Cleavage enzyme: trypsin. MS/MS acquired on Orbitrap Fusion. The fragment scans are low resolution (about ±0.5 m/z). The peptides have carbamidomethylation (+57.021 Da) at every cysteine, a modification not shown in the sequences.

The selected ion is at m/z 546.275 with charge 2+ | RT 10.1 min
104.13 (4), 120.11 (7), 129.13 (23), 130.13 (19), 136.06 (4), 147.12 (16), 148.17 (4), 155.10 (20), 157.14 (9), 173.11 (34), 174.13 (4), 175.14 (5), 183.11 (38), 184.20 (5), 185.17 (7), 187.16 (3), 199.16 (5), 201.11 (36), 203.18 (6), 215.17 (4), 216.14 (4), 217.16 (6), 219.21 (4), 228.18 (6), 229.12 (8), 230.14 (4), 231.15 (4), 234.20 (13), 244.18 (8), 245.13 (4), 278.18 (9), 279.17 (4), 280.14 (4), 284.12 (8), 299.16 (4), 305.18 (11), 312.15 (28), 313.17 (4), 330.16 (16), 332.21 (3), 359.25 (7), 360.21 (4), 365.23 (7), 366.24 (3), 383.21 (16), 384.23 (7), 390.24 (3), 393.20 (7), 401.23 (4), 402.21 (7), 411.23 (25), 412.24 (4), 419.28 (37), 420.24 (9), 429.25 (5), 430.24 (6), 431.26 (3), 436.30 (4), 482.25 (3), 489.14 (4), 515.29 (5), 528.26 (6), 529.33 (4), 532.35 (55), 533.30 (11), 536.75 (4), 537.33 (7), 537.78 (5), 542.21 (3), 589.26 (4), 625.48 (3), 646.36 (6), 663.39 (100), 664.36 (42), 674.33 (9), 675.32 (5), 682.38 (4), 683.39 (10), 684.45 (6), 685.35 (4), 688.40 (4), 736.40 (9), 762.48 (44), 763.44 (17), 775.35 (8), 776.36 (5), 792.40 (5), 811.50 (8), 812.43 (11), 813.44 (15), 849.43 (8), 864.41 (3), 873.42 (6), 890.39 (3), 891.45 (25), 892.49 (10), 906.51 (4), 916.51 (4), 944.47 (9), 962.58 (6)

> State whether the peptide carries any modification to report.
No, none to report.

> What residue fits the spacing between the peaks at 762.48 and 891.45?
The step is 128.97; glutamate (E) has residue mass 129.04 and matches it.

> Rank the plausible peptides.
1. EAEVMINASK | near certain

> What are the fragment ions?
m/z 147.12: y1
m/z 234.20: y2
m/z 305.18: y3
m/z 419.28: y4
m/z 532.35: y5
m/z 663.39: y6
m/z 762.48: y7
m/z 891.45: y8
m/z 962.58: y9
m/z 201.11: b2
m/z 330.16: b3
m/z 429.25: b4
m/z 129.13: y1-H2O
m/z 217.16: y2-NH3
m/z 402.21: y4-NH3
m/z 515.29: y5-NH3
m/z 646.36: y6-NH3
m/z 944.47: y9-H2O
m/z 183.11: b2-H2O
m/z 312.15: b3-H2O
m/z 411.23: b4-H2O
m/z 542.21: b5-H2O
m/z 173.11: a2
m/z 104.13: imm. M
m/z 420.24: y4 isotope
m/z 533.30: y5 isotope
m/z 664.36: y6 isotope
m/z 763.44: y7 isotope
m/z 892.49: y8 isotope

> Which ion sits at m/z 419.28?
You are looking at y4 at m/z 419.28, which corresponds to the last 4 residues (NASK), charge 1+.

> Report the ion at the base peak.
m/z 663.39 is y6: the last 6 residues (MINASK), charge 1+.